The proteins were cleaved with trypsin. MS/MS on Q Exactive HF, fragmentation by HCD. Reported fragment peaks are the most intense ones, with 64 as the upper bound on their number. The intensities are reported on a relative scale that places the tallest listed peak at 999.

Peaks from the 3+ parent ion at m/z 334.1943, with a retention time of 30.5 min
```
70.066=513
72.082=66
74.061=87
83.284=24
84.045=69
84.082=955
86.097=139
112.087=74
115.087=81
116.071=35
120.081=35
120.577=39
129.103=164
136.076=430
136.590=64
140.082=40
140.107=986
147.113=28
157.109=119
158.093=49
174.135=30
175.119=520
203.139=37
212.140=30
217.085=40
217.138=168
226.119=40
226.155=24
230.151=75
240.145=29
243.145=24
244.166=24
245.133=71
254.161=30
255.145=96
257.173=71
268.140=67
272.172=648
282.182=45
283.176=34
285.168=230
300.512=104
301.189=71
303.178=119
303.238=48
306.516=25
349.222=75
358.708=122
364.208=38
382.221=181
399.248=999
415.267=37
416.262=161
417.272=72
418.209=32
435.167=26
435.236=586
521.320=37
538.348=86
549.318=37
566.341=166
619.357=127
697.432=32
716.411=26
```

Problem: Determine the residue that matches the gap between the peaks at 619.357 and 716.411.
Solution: Spacing 97.054 -> proline (P), residue mass 97.053.

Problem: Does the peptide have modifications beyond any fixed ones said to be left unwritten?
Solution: Yes. Modification list: propionylation on K4.

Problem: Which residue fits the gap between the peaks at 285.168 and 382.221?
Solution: The separation is 97.053, consistent with proline (P) at residue mass 97.053.

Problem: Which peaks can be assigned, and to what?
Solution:
70.066	Imm-P
84.045	Imm-Q-NH3
112.087	Imm-R-NH3
136.076	Imm-Y
136.590	y2²⁺
157.109	y1-H2O
158.093	y1-NH3
175.119	y1
226.119	internal QP
254.161	y2-H2O
255.145	y2-NH3
257.173	a2
268.140	b2-NH3
272.172	y2
282.182	internal PK(+56.03)
285.168	b2
358.708	y5²⁺
364.208	b3-H2O
382.221	b3
418.209	y3-NH3
435.236	y3
538.348	a4
549.318	b4-NH3
566.341	b4
619.357	y4
716.411	y5

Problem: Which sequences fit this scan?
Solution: {"RQPK(+56.03)YPR": "90%"}